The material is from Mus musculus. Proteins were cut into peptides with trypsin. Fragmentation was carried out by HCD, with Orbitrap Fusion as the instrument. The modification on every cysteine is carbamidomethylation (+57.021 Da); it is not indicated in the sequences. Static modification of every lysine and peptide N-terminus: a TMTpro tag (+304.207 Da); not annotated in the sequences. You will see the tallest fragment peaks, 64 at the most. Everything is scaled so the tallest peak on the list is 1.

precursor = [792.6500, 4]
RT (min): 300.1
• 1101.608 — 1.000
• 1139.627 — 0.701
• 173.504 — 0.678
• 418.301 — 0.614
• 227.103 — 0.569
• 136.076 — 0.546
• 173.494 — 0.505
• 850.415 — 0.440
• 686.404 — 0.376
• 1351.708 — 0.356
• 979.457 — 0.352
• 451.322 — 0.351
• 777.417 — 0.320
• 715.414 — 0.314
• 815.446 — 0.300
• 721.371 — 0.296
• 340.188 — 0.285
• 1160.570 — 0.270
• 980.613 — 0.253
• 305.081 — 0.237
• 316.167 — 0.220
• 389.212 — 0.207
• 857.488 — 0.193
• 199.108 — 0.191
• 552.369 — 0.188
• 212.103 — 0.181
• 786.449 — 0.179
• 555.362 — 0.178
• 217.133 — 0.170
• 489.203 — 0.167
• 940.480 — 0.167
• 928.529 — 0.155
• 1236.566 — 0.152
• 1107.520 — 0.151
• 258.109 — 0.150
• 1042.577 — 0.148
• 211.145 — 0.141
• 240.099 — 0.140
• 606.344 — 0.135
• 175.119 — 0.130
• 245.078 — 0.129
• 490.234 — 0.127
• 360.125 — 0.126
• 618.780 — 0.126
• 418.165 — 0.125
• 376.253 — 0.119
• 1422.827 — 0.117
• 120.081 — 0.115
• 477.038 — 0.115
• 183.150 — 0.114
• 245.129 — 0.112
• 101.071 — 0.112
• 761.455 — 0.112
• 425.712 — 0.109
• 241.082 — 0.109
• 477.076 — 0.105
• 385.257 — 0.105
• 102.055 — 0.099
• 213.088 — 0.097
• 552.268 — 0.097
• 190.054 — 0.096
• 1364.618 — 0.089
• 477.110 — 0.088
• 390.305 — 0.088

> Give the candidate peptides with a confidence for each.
{"ATEDEEQEQIPELPDPNLEMGILPR": "confident, 99%"}

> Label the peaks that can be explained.
175.119 y1, 385.257 y3, 555.362 y5, 686.404 y6, 815.446 y7, 928.529 y8, 1042.577 y9, 1139.627 y10, 1351.708 y12, 376.253 b1, 606.344 b3, 721.371 b4, 850.415 b5, 979.457 b6, 1107.520 b7, 1236.566 b8, 1364.618 b9, 340.188 int IPE, 552.268 int PELPD, 101.071 Imm-Q, 102.055 Imm-E
Likely co-fragmented peptide: LPM[Oxidation]DYYGIPFAAPTALASR, charge 3, m/z 792.09; its peaks: 715.414 y7, 777.417 b4, 786.449 y8, 857.488 y9, 940.480 b5, 1101.608 y11, 1160.570 b7